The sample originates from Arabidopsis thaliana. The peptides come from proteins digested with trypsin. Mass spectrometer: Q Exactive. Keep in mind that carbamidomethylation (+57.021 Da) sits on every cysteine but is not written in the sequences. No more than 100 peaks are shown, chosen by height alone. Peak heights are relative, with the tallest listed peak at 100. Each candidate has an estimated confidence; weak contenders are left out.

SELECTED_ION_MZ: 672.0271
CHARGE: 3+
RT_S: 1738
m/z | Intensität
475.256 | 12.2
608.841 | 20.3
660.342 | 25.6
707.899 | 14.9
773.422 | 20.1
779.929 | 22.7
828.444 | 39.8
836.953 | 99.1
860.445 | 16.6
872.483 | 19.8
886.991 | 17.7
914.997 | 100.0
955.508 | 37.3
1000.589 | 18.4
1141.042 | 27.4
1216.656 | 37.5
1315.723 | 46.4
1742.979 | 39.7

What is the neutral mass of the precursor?
The value is 2013.059 Da, the product of (m/z − 1.00728) and 3.

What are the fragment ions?
475.256 is y4, 660.342 is y6, 773.422 is y7, 872.483 is y8, 1000.589 is y9, 1216.656 is y11, 608.841 is y11(2+), 1315.723 is y12, 707.899 is y13(2+), 779.929 is y15(2+), 836.953 is y16(2+), 914.997 is y18(2+), 828.444 is y16-NH3(2+)

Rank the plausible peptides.
NAGVNGSVVSEKVLANDNVK (confidence 99%)